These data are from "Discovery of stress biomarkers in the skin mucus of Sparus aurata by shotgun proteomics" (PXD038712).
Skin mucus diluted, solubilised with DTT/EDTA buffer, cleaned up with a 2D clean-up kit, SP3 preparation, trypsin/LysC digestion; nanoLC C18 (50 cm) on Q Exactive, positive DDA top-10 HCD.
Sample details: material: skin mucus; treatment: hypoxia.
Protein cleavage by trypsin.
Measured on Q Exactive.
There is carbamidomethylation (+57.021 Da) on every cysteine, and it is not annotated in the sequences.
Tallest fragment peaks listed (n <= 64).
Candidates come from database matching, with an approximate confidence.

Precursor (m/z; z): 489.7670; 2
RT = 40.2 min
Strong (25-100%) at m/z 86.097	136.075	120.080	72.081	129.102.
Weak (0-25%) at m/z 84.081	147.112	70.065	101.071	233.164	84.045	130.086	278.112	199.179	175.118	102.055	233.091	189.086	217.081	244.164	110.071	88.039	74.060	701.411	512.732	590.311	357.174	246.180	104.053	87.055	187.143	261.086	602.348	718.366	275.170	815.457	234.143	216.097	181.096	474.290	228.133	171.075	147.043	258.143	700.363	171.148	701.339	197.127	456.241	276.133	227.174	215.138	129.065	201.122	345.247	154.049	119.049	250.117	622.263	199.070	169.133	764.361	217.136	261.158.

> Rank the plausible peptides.
YNVQEVVK
Assignment confidence: confident, 99%

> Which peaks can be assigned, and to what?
{"imm(V)": 72.081, "imm(E-H2O)": 84.045, "imm(K-NH3)": 84.081, "imm(N)": 87.055, "imm(Q)": 101.071, "imm(E)": 102.055, "y1-H2O": 129.102, "y1-NH3": 130.086, "imm(Y)": 136.075, "y1": 147.112, "y2": 246.180, "a2": 250.117, "b2-NH3": 261.086, "b2": 278.112, "y3": 345.247, "int VQE": 357.174, "int VQEV": 456.241, "y4": 474.290, "y5": 602.348, "y6": 701.411, "y7": 815.457}

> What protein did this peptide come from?
THUMP domain-containing protein 1 (THUMPD1, A0A671TQC2), residues 254 to 261.

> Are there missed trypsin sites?
No, none.

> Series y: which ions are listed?
y1, y2, y3, y4, y5, y6 and y7.